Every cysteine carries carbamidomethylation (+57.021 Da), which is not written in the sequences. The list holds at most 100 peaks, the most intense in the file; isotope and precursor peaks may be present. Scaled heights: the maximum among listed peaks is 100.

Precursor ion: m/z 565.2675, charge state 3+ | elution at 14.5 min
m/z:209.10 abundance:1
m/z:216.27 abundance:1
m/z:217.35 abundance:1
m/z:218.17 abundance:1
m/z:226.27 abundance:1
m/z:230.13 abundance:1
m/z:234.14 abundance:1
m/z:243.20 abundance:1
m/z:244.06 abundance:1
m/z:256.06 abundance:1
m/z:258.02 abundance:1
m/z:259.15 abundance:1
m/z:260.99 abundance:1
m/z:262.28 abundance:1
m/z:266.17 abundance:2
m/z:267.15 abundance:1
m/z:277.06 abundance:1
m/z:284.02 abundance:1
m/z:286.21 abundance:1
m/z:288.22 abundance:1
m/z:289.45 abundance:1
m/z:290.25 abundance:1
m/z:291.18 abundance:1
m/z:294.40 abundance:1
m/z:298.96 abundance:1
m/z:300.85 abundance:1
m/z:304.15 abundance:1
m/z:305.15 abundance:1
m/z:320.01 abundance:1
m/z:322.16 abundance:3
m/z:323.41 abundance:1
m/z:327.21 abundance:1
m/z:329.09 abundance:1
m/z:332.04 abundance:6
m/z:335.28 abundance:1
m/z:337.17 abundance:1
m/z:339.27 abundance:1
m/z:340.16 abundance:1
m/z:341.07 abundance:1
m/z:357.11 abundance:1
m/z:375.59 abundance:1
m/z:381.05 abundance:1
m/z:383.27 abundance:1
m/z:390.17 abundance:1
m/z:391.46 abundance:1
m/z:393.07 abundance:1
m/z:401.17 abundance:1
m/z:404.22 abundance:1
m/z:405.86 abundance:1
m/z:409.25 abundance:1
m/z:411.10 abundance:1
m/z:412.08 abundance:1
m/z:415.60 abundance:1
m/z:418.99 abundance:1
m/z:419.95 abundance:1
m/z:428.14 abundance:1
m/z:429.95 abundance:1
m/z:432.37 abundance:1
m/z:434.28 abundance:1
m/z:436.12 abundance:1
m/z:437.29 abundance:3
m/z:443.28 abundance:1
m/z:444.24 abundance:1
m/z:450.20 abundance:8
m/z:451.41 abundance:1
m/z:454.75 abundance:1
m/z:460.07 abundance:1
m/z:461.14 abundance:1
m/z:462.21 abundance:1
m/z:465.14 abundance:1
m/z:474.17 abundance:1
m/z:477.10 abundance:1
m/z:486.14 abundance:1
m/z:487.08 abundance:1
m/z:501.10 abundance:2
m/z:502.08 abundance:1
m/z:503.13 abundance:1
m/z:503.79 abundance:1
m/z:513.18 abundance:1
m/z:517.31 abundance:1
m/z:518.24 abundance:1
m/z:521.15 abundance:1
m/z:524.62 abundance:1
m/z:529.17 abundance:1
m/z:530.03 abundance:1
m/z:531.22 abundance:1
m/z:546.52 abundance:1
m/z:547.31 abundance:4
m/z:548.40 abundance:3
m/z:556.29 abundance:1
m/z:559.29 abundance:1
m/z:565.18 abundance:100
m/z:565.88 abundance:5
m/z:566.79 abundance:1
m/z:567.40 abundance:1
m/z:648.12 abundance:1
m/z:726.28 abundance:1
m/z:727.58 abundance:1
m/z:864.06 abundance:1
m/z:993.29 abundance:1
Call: NKNESKEESSEEGVK
Certainty: 90%
Chemical formula: C67H112N20O31
Share of listed intensity explained: 2%
Bonds covered: 4 of 14
Protein match: SPbeta prophage-derived uncharacterized lipoprotein YokB (yokB, O32005)
Location: 33-47
Organism: Bacillus subtilis
Neutral mass: 1692.781 Da
Interpreted peaks: {"432.37": "y4", "243.20": "b2", "357.11": "b3", "486.14": "b4", "339.27": "b3-H2O"}

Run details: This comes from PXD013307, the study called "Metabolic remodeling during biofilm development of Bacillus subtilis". Organism of origin: Bacillus subtilis subsp. subtilis NCIB 3610 = ATCC 6051 = DSM 10. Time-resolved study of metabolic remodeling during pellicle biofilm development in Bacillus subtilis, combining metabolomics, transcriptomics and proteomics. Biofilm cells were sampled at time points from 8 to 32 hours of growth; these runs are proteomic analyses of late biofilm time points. Experimental condition: strain: NCIB 3610; material: pellicle biofilm cells; time: 28 h. Digest: trypsin. Peptides were fragmented with HCD. Fragments were measured at unit resolution, so match them within 0.5 m/z.